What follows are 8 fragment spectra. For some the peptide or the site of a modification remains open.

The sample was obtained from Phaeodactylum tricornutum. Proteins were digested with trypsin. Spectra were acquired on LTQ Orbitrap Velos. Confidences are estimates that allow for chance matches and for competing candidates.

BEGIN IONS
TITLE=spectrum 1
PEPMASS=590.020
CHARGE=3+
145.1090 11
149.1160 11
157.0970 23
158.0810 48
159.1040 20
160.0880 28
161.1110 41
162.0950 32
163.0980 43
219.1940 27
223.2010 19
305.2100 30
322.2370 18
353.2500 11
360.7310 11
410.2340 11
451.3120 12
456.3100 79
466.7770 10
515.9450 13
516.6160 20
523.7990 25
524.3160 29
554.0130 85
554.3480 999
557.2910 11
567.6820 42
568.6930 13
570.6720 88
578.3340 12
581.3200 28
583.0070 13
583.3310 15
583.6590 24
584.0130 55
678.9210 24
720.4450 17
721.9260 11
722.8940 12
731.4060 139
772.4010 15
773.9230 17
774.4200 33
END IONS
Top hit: no reliable match

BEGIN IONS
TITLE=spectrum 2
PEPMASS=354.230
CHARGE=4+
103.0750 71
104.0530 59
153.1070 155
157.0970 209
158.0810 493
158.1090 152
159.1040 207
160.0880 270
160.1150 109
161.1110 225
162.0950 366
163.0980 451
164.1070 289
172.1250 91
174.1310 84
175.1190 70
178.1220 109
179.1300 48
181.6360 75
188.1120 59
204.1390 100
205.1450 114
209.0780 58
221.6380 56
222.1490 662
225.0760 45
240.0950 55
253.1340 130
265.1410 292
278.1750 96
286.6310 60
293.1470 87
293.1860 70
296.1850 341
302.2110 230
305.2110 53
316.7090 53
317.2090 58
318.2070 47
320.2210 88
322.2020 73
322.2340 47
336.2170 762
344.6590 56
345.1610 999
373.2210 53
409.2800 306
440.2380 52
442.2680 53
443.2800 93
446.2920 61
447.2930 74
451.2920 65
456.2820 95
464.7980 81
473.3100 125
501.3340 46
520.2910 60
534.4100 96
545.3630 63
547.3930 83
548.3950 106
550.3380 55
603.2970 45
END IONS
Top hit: not identified

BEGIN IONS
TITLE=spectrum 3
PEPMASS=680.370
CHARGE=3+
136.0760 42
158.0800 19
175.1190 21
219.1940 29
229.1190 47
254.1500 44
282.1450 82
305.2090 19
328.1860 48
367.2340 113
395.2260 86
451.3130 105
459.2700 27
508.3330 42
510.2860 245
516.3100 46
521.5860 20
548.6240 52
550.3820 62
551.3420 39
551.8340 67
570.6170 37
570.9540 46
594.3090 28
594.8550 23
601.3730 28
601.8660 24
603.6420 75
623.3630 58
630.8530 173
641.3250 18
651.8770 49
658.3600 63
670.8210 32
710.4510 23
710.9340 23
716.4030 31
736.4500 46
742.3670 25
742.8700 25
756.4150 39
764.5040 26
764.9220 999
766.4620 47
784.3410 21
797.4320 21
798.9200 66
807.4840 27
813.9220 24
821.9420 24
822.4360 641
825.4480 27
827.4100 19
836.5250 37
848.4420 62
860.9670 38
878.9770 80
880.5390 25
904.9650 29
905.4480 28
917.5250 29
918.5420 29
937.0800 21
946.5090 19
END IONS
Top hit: unknown

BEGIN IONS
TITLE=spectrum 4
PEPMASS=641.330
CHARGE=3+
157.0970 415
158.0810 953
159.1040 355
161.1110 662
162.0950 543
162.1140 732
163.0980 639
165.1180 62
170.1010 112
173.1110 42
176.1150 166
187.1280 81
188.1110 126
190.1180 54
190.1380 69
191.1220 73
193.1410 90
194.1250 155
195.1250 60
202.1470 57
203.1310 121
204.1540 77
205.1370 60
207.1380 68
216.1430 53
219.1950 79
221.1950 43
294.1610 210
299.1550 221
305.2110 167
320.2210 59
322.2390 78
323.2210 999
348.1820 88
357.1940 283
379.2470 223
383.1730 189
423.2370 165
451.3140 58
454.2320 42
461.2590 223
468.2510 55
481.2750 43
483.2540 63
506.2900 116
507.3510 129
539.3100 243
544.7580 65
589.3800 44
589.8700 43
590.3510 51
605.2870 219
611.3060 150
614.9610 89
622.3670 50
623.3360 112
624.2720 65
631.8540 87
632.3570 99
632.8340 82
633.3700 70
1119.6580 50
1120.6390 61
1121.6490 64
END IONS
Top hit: not identified

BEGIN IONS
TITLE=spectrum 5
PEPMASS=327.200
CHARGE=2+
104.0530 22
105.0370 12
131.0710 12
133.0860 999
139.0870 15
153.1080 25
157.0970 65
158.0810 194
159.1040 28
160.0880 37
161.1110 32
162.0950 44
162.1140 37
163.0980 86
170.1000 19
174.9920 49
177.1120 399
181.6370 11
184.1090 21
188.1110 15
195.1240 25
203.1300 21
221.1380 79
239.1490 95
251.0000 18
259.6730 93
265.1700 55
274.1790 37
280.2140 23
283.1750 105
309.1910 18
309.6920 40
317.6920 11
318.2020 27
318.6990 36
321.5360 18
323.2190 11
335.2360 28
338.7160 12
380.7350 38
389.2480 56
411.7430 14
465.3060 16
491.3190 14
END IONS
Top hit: none found

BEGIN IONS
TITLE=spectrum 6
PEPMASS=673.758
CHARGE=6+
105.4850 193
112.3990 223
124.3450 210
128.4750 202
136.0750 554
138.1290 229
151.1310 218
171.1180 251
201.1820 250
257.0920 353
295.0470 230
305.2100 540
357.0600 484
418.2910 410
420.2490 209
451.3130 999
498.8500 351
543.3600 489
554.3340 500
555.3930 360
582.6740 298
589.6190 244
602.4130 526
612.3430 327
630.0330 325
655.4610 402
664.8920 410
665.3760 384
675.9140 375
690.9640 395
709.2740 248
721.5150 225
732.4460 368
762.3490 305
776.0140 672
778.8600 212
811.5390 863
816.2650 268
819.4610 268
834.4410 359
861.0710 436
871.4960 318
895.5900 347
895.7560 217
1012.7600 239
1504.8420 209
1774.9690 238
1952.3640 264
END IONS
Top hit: (+304.21)-EQLK(+304.21)TAALGSVGAAAAIGVVAGIASLLLK(+304.21)K(+304.21)
ID confidence: 0.90
PTMs: an iTRAQ 8-plex tag on the N-terminus, an iTRAQ 8-plex tag on K4, an iTRAQ 8-plex tag on K29 and an iTRAQ 8-plex tag on K30; Cleavages seen: 10 of 29
Fragment annotation:
| m/z | ion |
|---|---|
| 451.3130 | y1 |
| 811.5390 | y10++ |
| 776.0140 | y9++ |
| 305.2100 | whole tag |
| 861.0710 | y11++ |
| 655.4610 | y6++ |
| 690.9640 | y7++ |
| 675.9140 | b7++ |
| 732.4460 | b8++ |
| 555.3930 | y4++ |
| 498.8500 | y3++ |

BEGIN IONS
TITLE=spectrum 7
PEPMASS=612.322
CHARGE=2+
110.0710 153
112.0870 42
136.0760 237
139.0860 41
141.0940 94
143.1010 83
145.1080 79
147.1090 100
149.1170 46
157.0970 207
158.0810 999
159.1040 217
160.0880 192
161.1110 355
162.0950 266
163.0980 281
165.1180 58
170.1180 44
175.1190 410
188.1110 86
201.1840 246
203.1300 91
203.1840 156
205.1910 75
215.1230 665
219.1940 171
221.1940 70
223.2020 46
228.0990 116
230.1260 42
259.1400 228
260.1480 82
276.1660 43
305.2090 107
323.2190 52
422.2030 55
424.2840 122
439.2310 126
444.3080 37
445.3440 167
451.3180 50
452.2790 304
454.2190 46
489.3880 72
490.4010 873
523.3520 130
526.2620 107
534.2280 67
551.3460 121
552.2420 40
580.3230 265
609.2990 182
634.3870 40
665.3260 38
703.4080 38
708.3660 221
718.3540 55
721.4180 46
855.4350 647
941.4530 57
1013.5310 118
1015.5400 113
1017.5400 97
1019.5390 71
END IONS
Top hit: (+304.21)-FVM(+15.99)SYTR
ID confidence: 0.90
PTMs: an iTRAQ 8-plex tag on the N-terminus and oxidation on M3; Cleavages seen: 6 of 6
Fragment annotation:
| m/z | ion |
|---|---|
| 175.1190 | y1 |
| 452.2790 | b1 |
| 580.3230 | parent-CH4SO++ |
| 136.0760 | immonium Y |
| 259.1400 | y2-NH3 |
| 708.3660 | y6-CH4SO |
| 609.2990 | y5-CH4SO |
| 523.3520 | a2 |
| 439.2310 | y3 |
| 424.2840 | a1 |
| 551.3460 | b2 |
| 526.2620 | y4 |
| 422.2030 | y3-NH3 |
| 721.4180 | b4-CH4SO |
| 276.1660 | y2 |
| 112.0870 | immonium R-NH3 |
| 634.3870 | b3-CH4SO |

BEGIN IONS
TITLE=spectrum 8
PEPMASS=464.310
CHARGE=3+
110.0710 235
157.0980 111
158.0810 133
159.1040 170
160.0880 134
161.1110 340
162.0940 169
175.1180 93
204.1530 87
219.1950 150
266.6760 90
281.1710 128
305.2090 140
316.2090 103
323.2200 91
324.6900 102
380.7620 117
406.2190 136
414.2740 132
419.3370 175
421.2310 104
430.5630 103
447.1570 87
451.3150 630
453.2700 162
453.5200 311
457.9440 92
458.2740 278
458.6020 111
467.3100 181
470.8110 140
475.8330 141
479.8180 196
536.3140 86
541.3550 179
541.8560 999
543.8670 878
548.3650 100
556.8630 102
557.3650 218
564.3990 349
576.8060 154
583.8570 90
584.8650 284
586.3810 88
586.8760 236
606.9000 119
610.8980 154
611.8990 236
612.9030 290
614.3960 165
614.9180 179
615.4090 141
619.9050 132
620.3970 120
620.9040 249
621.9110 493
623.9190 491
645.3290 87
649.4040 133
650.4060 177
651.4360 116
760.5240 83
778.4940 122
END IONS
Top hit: unknown